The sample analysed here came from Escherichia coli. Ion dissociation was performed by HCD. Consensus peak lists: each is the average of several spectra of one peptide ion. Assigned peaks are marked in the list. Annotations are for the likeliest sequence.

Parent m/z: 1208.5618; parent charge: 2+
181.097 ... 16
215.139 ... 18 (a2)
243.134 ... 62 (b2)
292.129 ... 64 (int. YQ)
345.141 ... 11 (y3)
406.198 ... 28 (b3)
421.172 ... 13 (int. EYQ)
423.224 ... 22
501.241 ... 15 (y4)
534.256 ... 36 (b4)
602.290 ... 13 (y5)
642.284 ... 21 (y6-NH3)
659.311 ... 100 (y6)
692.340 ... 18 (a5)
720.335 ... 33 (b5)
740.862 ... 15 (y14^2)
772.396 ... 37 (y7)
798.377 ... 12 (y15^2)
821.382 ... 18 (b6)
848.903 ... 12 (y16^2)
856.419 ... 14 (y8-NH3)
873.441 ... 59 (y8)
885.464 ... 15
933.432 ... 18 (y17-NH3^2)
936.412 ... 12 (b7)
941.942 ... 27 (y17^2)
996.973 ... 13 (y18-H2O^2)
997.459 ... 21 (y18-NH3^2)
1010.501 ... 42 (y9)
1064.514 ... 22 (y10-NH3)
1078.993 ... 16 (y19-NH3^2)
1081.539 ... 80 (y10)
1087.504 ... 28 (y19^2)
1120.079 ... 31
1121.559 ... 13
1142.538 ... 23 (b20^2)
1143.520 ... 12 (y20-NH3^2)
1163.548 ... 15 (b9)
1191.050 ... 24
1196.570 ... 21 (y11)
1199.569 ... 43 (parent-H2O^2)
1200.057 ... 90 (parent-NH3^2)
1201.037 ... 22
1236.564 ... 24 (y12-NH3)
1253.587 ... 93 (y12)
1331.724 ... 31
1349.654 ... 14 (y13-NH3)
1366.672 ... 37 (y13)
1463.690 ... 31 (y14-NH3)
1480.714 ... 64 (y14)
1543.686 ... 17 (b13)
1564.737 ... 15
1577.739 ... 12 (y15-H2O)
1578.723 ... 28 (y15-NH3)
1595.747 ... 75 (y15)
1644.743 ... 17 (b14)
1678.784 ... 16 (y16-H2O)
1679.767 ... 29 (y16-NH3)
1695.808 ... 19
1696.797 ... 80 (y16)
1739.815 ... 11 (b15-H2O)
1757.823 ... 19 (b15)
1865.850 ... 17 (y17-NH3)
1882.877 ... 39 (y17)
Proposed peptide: LEYQWTN(deam)NIGDAHTIGTRPDN (prob. 99%)
Calculated mass: 2415.1091 Da; Backbone bonds with an ion: 18 of 20; Protein: Outer membrane protein A (ompA, P0A910); Position in protein: 160-180; Stretches of unproven order: L1-E2, P19-D20